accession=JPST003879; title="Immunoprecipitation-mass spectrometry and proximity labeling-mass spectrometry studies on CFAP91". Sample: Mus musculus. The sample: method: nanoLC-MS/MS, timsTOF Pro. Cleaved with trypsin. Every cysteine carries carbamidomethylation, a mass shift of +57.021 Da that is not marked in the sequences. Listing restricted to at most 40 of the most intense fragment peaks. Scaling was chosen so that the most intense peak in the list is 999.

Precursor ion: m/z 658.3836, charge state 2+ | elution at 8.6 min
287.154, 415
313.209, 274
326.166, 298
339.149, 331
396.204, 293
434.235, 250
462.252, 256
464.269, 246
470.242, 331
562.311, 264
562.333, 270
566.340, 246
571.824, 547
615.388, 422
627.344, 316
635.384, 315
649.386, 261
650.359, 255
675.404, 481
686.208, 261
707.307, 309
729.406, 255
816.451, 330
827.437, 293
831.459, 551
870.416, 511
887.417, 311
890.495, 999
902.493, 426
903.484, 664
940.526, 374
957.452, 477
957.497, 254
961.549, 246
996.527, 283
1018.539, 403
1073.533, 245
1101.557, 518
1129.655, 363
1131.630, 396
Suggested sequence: LALQSQLADTKK
Estimated confidence: 99%
Could also be: nothing close
PTMs: none | Chemical formula: C57H102N16O19 | Theoretical neutral mass: 1314.7507 Da | Precursor error: +1.5 ppm | Explained intensity: 22% | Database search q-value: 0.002 | Protein match: Myosin-10 (Myh10, Q61879) | Residues: 1367-1378
Fragment ions: 890.50 -> y8, 675.40 -> y6, 1018.54 -> y9, 1131.63 -> y10, 940.53 -> b9, 562.31 -> y5, 649.39 -> precursor-H2O 2+